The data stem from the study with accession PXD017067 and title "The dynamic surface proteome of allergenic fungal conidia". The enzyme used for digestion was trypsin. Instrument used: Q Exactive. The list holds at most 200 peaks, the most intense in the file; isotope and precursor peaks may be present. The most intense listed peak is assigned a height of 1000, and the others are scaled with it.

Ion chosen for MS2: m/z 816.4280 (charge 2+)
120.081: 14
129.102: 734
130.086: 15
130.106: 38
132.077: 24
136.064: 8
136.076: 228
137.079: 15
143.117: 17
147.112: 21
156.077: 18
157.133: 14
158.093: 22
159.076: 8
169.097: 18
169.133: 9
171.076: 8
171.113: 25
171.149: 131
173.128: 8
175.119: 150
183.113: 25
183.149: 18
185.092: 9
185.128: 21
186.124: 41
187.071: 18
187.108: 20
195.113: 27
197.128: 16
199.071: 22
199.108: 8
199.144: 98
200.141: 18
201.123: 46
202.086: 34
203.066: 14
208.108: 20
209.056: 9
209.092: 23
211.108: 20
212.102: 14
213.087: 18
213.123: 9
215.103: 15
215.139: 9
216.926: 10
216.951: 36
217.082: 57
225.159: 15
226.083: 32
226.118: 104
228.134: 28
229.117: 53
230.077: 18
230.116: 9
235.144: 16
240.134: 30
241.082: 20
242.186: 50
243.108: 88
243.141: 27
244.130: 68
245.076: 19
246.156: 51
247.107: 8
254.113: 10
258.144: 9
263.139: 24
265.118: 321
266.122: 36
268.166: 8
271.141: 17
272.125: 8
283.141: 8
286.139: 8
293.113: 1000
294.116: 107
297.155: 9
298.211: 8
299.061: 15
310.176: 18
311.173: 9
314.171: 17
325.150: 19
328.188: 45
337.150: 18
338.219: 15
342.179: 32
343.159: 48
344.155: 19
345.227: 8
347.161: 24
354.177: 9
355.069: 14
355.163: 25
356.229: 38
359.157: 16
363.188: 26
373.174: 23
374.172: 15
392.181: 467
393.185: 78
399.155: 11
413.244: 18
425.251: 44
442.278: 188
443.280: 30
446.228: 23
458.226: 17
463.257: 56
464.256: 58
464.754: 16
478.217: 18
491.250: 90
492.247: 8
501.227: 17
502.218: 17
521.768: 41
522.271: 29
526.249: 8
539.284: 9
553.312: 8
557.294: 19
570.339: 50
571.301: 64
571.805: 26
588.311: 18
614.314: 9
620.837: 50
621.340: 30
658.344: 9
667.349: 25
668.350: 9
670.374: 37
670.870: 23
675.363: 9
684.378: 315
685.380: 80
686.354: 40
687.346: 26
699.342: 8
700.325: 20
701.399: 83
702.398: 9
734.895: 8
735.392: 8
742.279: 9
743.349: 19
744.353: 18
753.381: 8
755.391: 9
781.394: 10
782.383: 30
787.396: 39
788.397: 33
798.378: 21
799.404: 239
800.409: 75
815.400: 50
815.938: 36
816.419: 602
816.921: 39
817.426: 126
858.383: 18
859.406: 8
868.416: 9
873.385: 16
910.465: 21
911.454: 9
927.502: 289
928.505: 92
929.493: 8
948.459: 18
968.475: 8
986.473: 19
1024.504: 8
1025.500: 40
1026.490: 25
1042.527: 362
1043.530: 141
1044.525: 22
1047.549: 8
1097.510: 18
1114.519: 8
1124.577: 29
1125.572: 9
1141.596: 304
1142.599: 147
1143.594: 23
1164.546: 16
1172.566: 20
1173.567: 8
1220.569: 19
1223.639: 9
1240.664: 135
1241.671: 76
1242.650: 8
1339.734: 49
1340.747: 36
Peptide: YEVVVDKDNQPVAR (good, 90%)
Modified residues: none
Molecular formula: C71H114N20O24
Calculated monoisotopic mass: 1630.8315 Da
Mass error: +6.1 ppm
Intensity explained: 71%
Backbone bonds with an ion: 13 of 13
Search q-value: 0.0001
Observed mass: 1630.841 Da
Specificity: one end was not made by the enzyme
Order not fixed by the main ion series: none
Identified fragments: 136.076 Y immonium, 137.079 Y immonium+i, 143.117 internal VA-28, 158.093 y1-17, 169.133 internal PV-28, 171.113 internal VA, 171.149 internal VV-28, 175.119 y1, 187.108 internal VD-28, 197.128 internal PV, 199.144 internal VV, 201.123 internal EV-28, 211.108 internal EV-18, 215.103 internal VD, 226.118 internal QP, 229.117 internal EV, 230.077 internal DN, 243.108 internal NQ, 244.130 internal DK, 246.156 y2, 265.118 a2, 266.122 a2+i, 268.166 internal PVA, 293.113 b2, 294.116 b2+i, 298.211 internal VVV, 310.176 internal EVV-18, 314.171 internal VVD, 328.188 internal EVV, 345.227 y3, 359.157 internal DKD, 374.172 b3-18, 392.181 b3, 393.185 b3+i, 425.251 y4-17, 442.278 y4, 443.280 y4+i, 458.226 internal VDKD, 463.257 a4, 464.256 y8^2, 464.754 y8^2+i, 491.250 b4, 521.768 y9^2, 522.271 y9^2+i, 553.312 y5-17, 570.339 y5, 571.301 y10^2, 571.805 y10^2+i, 620.837 y11^2, 621.340 y11^2+i, 667.349 y6-17, 668.350 y6-17+i, 670.374 y12^2, 670.870 y12^2+i, 684.378 y6, 685.380 y6+i, 734.895 y13^2, 735.392 y13^2+i, 781.394 y7-18, 782.383 y7-17, 799.404 y7, 800.409 y7+i, 816.419 precursor^2, 816.921 precursor^2+i, 927.502 y8, 928.505 y8+i, 948.459 b8, 1025.500 y9-17, 1042.527 y9, 1043.530 y9+i, 1044.525 y9+2i, 1124.577 y10-17, 1125.572 y10-17+i, 1141.596 y10, 1142.599 y10+i, 1143.594 y10+2i, 1172.566 b10-18, 1173.567 b10-18+i, 1223.639 y11-17, 1240.664 y11, 1241.671 y11+i, 1339.734 y12, 1340.747 y12+i